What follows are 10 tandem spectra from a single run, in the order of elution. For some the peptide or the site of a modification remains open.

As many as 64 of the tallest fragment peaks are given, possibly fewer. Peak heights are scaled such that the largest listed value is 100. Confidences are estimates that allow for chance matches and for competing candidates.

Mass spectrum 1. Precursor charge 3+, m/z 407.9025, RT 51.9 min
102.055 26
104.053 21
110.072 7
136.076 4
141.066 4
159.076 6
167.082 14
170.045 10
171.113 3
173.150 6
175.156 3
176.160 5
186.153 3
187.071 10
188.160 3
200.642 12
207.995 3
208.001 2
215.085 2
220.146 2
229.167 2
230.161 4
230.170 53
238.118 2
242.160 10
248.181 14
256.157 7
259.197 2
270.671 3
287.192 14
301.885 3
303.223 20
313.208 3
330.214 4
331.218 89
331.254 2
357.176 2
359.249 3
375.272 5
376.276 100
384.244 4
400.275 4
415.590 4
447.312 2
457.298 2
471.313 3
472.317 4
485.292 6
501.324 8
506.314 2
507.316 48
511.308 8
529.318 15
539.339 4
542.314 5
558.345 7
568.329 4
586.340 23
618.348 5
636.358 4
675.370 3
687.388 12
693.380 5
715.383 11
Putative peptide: [+229.1629]-TPTGEMK[+229.1629] (confidence 98%)
Mass error: +1.3 ppm
Matched intensity: 72%
Backbone bonds with an ion: 5 of 6
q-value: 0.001
Source protein: Myosin light chain 4 (Myl4, P09541)
Protein positions: 62-68
Stretches of unproven order: P2-T3
Fragment assignments:
* 102.055 = imm. E
* 104.053 = imm. M
* 141.066 = int(TG-H2O)
* 159.076 = int(TG)
* 187.071 = int(GE)
* 230.170 = whole tag
* 303.223 = a1
* 331.218 = b1
* 359.249 = y1-NH3
* 376.276 = y1
* 400.275 = a2
* 501.324 = a3
* 507.316 = y2
* 511.308 = b3-H2O
* 529.318 = b3
* 558.345 = a4
* 568.329 = b4-H2O
* 586.340 = b4
* 618.348 = y3-H2O
* 636.358 = y3
* 675.370 = y4-H2O
* 687.388 = a5
* 693.380 = y4
* 715.383 = b5

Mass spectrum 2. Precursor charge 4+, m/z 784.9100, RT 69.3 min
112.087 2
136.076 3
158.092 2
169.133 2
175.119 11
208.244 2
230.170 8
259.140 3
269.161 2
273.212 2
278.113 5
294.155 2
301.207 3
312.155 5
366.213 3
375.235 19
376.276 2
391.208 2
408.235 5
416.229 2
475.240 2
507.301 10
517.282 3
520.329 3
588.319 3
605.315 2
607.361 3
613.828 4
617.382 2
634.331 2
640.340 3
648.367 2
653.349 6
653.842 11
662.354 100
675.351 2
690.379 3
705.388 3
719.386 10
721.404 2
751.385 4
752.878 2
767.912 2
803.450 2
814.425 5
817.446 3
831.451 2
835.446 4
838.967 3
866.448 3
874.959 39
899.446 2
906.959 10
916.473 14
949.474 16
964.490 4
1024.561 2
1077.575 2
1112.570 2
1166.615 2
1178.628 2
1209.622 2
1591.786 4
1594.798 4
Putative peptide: no confident match

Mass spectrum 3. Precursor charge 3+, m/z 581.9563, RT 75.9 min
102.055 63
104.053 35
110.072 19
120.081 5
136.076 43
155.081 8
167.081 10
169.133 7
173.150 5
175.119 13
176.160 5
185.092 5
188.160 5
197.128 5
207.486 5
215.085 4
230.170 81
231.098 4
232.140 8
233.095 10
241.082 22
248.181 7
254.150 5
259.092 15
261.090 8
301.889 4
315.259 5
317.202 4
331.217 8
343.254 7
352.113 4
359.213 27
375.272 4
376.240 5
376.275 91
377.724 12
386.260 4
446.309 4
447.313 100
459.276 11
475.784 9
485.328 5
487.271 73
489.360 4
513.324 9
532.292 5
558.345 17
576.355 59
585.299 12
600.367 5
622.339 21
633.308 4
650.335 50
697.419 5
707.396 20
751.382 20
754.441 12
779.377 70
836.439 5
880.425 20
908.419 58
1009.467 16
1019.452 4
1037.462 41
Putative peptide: [+229.1629]-EQYEEEMEAK[+229.1629] (confidence 99%)
Mass error: +1.8 ppm
Matched intensity: 81%
Backbone bonds with an ion: 9 of 9
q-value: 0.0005
Source protein: Myosin-6 (Myh6, Q02566)
Protein positions: 1347-1356
Stretches of unproven order: none
Fragment assignments:
* 102.055 = imm. E
* 104.053 = imm. M
* 136.076 = imm. Y
* 230.170 = whole tag
* 231.098 = int(EE-CO)
* 233.095 = int(EM-CO)
* 241.082 = int(EE-H2O)
* 259.092 = int(EE)
* 261.090 = int(EM)
* 331.217 = a1
* 359.213 = b1
* 376.275 = y1
* 447.313 = y2
* 459.276 = a2
* 487.271 = b2
* 558.345 = y3-H2O
* 576.355 = y3
* 622.339 = a3
* 633.308 = b3-NH3
* 650.335 = b3
* 707.396 = y4
* 751.382 = a4
* 779.377 = b4
* 836.439 = y5
* 880.425 = a5
* 908.419 = b5
* 1009.467 = a6
* 1019.452 = b6-H2O
* 1037.462 = b6

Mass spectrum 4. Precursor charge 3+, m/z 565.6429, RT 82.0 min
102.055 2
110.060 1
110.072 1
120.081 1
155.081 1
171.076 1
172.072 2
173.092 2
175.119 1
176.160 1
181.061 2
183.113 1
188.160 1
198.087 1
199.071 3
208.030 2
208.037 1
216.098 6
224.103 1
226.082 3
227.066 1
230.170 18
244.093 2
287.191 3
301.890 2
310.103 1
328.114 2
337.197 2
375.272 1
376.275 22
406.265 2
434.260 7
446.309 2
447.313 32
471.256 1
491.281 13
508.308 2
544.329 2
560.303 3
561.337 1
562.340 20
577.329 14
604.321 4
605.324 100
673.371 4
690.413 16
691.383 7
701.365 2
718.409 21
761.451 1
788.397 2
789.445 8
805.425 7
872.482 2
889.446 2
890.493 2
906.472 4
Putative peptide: [+229.1629]-GFGNIATNEDAK[+229.1629] (confidence 99%)
Mass error: +1.6 ppm
Matched intensity: 89%
Backbone bonds with an ion: 11 of 11
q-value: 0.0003
Source protein: Fibrinogen beta chain (Fgb, Q8K0E8)
Protein positions: 292-303
Stretches of unproven order: none
Fragment assignments:
* 102.055 = imm. E
* 120.081 = imm. F
* 155.081 = int(AT-H2O)
* 172.072 = int(GN)
* 173.092 = int(AT)
* 198.087 = int(TN-H2O)
* 216.098 = int(TN)
* 226.082 = int(NE-H2O)
* 230.170 = whole tag
* 244.093 = int(NE)
* 287.191 = b1
* 376.275 = y1
* 406.265 = a2
* 434.260 = b2
* 447.313 = y2
* 491.281 = b3
* 544.329 = y3-H2O
* 562.340 = y3
* 577.329 = a4
* 605.324 = b4
* 673.371 = y4-H2O
* 690.413 = a5
* 691.383 = y4
* 718.409 = b5
* 761.451 = a6
* 788.397 = y5-NH3
* 789.445 = b6
* 805.425 = y5
* 872.482 = b7-H2O
* 889.446 = y6-NH3
* 890.493 = b7
* 906.472 = y6

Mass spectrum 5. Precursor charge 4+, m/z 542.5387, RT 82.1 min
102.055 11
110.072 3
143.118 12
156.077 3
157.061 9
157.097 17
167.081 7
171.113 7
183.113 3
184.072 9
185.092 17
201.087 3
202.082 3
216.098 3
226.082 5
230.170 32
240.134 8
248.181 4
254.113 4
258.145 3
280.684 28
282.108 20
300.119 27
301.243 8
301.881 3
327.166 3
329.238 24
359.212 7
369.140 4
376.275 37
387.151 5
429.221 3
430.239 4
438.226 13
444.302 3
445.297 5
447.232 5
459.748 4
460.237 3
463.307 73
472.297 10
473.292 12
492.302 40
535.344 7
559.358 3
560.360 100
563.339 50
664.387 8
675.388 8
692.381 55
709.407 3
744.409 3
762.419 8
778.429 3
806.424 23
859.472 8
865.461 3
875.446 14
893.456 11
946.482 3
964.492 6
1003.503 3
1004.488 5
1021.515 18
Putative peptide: [+229.1629]-VYAENSAGLSSPSDPSK[+229.1629] (confidence 99%)
Mass error: +2.2 ppm
Matched intensity: 88%
Backbone bonds with an ion: 14 of 16
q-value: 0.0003
Source protein: Titin (Ttn, A2ASS6)
Protein positions: 29620-29636
Stretches of unproven order: L9-S11
Fragment assignments:
* 102.055 = imm. E
* 143.118 = int(GL-CO)
* 157.097 = int(SP-CO)
* 167.081 = int(SP-H2O)
* 171.113 = int(GL)
* 184.072 = int(NS-H2O)
* 185.092 = int(SP)
* 201.087 = int(AE)
* 202.082 = int(NS)
* 216.098 = int(SAG)
* 230.170 = whole tag
* 240.134 = int(GLS-H2O)
* 258.145 = int(GLS)
* 280.684 = y3++
* 282.108 = int(PSD-H2O)
* 300.119 = int(PSD)
* 301.243 = a1
* 329.238 = b1
* 376.275 = y1
* 387.151 = int(SPSD)
* 430.239 = y6++
* 445.297 = y2-H2O
* 463.307 = y2
* 492.302 = b2
* 535.344 = a3
* 560.360 = y3
* 563.339 = b3
* 664.387 = a4
* 675.388 = y4
* 692.381 = b4
* 744.409 = y5-H2O
* 762.419 = y5
* 778.429 = a5
* 806.424 = b5
* 859.472 = y6
* 865.461 = a6
* 875.446 = b6-H2O
* 893.456 = b6
* 946.482 = b7-H2O
* 964.492 = b7
* 1003.503 = b8-H2O
* 1004.488 = b8-NH3
* 1021.515 = b8

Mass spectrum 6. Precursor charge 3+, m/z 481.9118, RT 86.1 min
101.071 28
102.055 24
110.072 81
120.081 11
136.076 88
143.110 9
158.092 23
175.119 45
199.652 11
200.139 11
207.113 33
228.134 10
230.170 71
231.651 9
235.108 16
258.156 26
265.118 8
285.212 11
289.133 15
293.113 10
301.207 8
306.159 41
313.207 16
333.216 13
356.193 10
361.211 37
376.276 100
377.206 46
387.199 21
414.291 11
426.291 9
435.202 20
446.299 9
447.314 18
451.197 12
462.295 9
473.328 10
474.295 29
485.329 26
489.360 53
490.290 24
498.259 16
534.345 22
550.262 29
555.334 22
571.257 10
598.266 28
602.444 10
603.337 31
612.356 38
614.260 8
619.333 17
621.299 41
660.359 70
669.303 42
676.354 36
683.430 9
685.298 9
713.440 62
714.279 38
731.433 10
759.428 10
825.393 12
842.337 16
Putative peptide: [+229.1629]-M[+15.9949]IEGVAYEMR (confidence 99%)
Mass error: +2.4 ppm
Matched intensity: 38%
Backbone bonds with an ion: 9 of 9
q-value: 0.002
Source protein: Myosin-binding protein C, cardiac-type (Mybpc3, O70468)
Protein positions: 832-841
Stretches of unproven order: none
Fragment assignments:
* 102.055 = imm. E
* 136.076 = imm. Y
* 158.092 = y1-NH3
* 175.119 = y1
* 228.134 = int(GVA)
* 230.170 = whole tag
* 289.133 = y2-NH3
* 306.159 = y2
* 377.206 = b1
* 426.291 = b2-CH4SO
* 435.202 = y3
* 462.295 = a2
* 490.290 = b2
* 555.334 = b3-CH4SO
* 598.266 = y4
* 612.356 = b4-CH4SO
* 619.333 = b3
* 669.303 = y5
* 676.354 = b4
* 825.393 = y7

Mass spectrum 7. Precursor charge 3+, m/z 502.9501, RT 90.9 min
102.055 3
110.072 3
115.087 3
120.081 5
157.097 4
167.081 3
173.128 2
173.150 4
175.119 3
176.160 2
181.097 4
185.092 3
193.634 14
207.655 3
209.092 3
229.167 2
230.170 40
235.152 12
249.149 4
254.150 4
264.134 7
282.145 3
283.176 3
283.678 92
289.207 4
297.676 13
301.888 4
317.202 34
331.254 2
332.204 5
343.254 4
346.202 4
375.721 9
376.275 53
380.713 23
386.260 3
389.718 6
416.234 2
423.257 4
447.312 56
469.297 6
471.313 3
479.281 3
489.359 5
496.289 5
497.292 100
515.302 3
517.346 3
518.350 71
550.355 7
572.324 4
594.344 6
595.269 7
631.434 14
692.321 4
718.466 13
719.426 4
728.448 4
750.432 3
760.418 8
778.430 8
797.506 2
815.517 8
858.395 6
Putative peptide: not identified

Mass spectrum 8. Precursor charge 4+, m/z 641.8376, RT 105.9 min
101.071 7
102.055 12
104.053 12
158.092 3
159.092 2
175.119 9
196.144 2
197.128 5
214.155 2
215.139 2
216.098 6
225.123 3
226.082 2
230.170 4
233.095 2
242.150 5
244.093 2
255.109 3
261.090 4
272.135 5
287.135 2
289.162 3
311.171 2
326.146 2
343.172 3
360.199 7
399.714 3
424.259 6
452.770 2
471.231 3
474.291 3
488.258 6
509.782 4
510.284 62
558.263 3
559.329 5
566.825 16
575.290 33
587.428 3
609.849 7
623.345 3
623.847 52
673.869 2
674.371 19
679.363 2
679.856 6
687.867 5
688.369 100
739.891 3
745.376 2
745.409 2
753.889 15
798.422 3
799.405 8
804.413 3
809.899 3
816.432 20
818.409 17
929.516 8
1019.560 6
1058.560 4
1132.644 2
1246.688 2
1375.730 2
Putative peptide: [+229.1629]-K[+229.1629]MEGDLNEMEIQLSQANR (confidence 99%)
Mass error: +2.8 ppm
Matched intensity: 86%
Backbone bonds with an ion: 16 of 17
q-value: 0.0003
Stretches of unproven order: M2-E3
Fragment assignments:
* 101.071 = imm. Q
* 102.055 = imm. E
* 104.053 = imm. M
* 158.092 = y1-NH3
* 175.119 = y1
* 214.155 = int(IQ-CO)
* 216.098 = int(SQ)
* 226.082 = int(NE-H2O)
* 230.170 = whole tag
* 233.095 = int(ME-CO)
* 242.150 = int(IQ)
* 244.093 = int(NE)
* 261.090 = int(ME)
* 272.135 = y2-NH3
* 287.135 = int(SQA)
* 289.162 = y2
* 343.172 = y3-NH3
* 360.199 = y3
* 399.714 = y7-H2O++
* 424.259 = b3++
* 452.770 = b4++
* 471.231 = y4-NH3
* 488.258 = y4
* 510.284 = b5++
* 558.263 = y5-NH3
* 566.825 = b6++
* 575.290 = y5
* 587.428 = b1
* 623.847 = b7++
* 679.363 = b8-H2O++
* 679.856 = b8-NH3++
* 688.369 = y6
* 745.376 = b9-NH3++
* 753.889 = b9++
* 798.422 = y7-H2O
* 799.405 = y7-NH3
* 809.899 = b10-NH3++
* 816.432 = y7
* 818.409 = b10++
* 929.516 = y8
* 1019.560 = b5
* 1058.560 = y9
* 1132.644 = b6
* 1246.688 = b7
* 1375.730 = b8

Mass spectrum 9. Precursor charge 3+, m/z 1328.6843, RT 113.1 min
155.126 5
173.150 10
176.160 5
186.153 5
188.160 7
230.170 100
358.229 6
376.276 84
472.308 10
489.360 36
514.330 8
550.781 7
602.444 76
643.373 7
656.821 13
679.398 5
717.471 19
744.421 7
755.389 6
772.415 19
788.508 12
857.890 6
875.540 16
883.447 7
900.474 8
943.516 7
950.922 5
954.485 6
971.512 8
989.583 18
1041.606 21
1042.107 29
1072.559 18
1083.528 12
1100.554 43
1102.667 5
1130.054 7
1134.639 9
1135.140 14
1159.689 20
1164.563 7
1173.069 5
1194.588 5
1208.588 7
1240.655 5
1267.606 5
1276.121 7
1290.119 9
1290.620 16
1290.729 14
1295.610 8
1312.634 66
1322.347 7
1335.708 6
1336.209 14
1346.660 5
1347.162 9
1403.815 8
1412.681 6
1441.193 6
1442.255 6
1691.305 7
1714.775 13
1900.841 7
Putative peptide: [+229.1629]-QREEQAEPDGTEVADK[+229.1629]AGYLM[+15.9949]GLNSAEMLK[+229.1629] (confidence 75%); alternatively [+229.1629]-QREEQAEPDGTEVADK[+229.1629]AGYLMGLNSAEM[+15.9949]LK[+229.1629] (confidence 15%)
Too few site-determining ions to place the modification firmly.
Source protein: Myosin, heavy polypeptide 13, skeletal muscle (Myh13, B1AR69)
Protein positions: 370-399
Fragment assignments, taking the likeliest candidate:
* 230.170 = whole tag
* 358.229 = b1
* 376.276 = y1
* 489.360 = y2
* 514.330 = b2
* 550.781 = b7++
* 643.373 = b3
* 656.821 = b9++
* 744.421 = a4
* 755.389 = b4-NH3
* 772.415 = b4
* 883.447 = b5-NH3
* 900.474 = b5
* 943.516 = a6
* 954.485 = b6-NH3
* 971.512 = b6
* 1072.559 = a7
* 1083.528 = b7-NH3
* 1100.554 = b7
* 1134.639 = y8
* 1295.610 = b9-NH3
* 1312.634 = b9

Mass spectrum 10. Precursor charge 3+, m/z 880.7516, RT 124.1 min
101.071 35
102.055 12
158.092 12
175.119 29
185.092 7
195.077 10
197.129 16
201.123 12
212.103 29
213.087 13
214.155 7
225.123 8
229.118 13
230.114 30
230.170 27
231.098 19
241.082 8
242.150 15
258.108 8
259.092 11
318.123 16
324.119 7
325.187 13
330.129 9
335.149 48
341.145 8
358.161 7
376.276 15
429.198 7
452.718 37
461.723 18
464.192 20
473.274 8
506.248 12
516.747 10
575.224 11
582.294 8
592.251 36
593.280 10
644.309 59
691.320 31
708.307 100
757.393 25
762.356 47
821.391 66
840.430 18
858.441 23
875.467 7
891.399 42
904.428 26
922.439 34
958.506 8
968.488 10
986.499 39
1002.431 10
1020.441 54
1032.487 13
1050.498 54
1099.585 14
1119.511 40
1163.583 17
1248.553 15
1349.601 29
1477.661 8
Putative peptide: [+229.1629]-M[+15.9949]ESDLTQLQTEVEEAVQEC[+57.0215]R (confidence 99%)
Mass error: +2.7 ppm
Matched intensity: 85%
Backbone bonds with an ion: 18 of 19
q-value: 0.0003
Source protein: Myosin-6 (Myh6, Q02566)
Protein positions: 1732-1751
Stretches of unproven order: M1-E2
Fragment assignments:
* 101.071 = imm. Q
* 102.055 = imm. E
* 158.092 = y1-NH3
* 175.119 = y1
* 201.123 = int(DL-CO)
* 212.103 = int(TQ-H2O)
* 213.087 = int(TE-H2O)
* 214.155 = int(QL-CO)
* 229.118 = int(DL)
* 230.114 = int(TQ)
* 230.170 = whole tag
* 231.098 = int(TE)
* 241.082 = int(EE-H2O)
* 242.150 = int(QL)
* 258.108 = int(QE)
* 259.092 = int(EE)
* 318.123 = y2-NH3
* 330.129 = int(EEA)
* 335.149 = y2
* 358.161 = int(EVE)
* 429.198 = int(VEEA)
* 464.192 = y3
* 506.248 = b2
* 575.224 = y4-NH3
* 592.251 = y4
* 593.280 = b3
* 644.309 = b4-CH4SO
* 691.320 = y5
* 708.307 = b4
* 757.393 = b5-CH4SO
* 762.356 = y6
* 821.391 = b5
* 858.441 = b6-CH4SO
* 891.399 = y7
* 904.428 = b6-H2O
* 922.439 = b6
* 986.499 = b7-CH4SO
* 1002.431 = y8-H2O
* 1020.441 = y8
* 1032.487 = b7-H2O
* 1050.498 = b7
* 1099.585 = b8-CH4SO
* 1119.511 = y9
* 1163.583 = b8
* 1248.553 = y10
* 1349.601 = y11
* 1477.661 = y12

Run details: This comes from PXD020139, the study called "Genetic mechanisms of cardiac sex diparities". Sample source (organism): Mus musculus. The sample: material: heart; mixed conditions: sexes and strains or genotypes in one TMT set; fraction: 3. Protein cleavage by trypsin. Acquisition: HCD on Q Exactive HF.